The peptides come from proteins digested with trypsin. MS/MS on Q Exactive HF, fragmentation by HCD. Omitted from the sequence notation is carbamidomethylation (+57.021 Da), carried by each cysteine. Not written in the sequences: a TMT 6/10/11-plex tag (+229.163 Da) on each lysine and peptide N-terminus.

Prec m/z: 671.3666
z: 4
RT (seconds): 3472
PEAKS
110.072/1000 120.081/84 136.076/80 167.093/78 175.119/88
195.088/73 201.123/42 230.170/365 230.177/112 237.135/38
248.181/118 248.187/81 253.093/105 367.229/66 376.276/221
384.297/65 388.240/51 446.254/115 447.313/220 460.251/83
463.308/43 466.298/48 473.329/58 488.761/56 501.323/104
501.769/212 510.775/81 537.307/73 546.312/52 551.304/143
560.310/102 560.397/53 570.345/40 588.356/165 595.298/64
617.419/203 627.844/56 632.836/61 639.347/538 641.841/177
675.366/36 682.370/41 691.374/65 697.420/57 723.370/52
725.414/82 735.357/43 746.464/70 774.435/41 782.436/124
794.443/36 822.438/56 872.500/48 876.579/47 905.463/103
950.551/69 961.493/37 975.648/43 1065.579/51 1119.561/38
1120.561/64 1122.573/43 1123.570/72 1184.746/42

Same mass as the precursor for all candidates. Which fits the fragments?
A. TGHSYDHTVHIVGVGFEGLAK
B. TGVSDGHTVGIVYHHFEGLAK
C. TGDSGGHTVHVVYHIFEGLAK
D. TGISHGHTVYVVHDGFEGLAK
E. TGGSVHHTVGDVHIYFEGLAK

Option D: TGISHGHTVYVVHDGFEGLAK. b and y ions matched: 7 for A, 6 for B, 6 for C, 17 for D and 7 for E.

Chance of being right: 99%
Explained peaks: 110.072 = imm. H | 120.081 = imm. F | 136.076 = imm. Y | 167.093 = internal HG-CO | 195.088 = internal HG | 201.123 = internal IS | 230.170 = whole tag | 237.135 = internal VH | 253.093 = internal HD | 376.276 = y1 | 388.240 = b2 | 447.313 = y2 | 460.251 = b7^2 | 473.329 = a3 | 501.323 = b3 | 501.769 = b8-H2O^2 | 510.775 = b8^2 | 551.304 = b9-H2O^2 | 560.310 = b9^2 | 560.397 = y3 | 570.345 = b4-H2O | 588.356 = b4 | 617.419 = y4 | 632.836 = b10-H2O^2 | 641.841 = b10^2 | 682.370 = b11-H2O^2 | 691.374 = b11^2 | 697.420 = a5 | 725.414 = b5 | 746.464 = y5 | 782.436 = b6 | 950.551 = y7 | 1065.579 = y8